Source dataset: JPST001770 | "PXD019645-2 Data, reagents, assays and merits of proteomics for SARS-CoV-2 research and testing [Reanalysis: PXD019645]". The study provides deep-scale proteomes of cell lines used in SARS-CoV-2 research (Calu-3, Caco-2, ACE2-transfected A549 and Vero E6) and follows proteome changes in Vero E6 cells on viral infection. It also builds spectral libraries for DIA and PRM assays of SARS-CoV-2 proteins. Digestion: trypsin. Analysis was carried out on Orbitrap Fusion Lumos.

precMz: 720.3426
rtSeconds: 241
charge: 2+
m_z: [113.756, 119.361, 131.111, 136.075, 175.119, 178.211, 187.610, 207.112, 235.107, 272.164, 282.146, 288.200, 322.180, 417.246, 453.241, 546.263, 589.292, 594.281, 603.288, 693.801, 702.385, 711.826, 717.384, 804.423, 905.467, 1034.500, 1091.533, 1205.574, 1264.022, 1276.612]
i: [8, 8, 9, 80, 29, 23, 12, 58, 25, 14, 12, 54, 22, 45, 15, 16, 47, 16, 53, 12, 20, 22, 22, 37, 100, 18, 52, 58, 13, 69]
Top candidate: YANGETSKGDELR (confident)
Modified residues: none | Elemental formula: C59H94N18O24 | Mass error: +1.3 ppm | Share of listed intensity explained: 84% | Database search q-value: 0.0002 | Precursor neutral mass: 1438.671 Da | Residues the ladder does not order: G9-D10
Peak labels: 905.467 y(8), 136.075 Y immonium, 1276.612 y(12), 1205.574 y(11), 207.112 a(2), 288.200 y(2), 603.288 y(11)^2, 1091.533 y(10), 589.292 y(5), 417.246 y(3), 804.423 y(7), 175.119 y(1), 235.107 b(2), 711.826 precursor-17^2, 717.384 y(6), 1034.500 y(9), 546.263 y(10)^2, 594.281 y(11)-18^2, 453.241 y(8)^2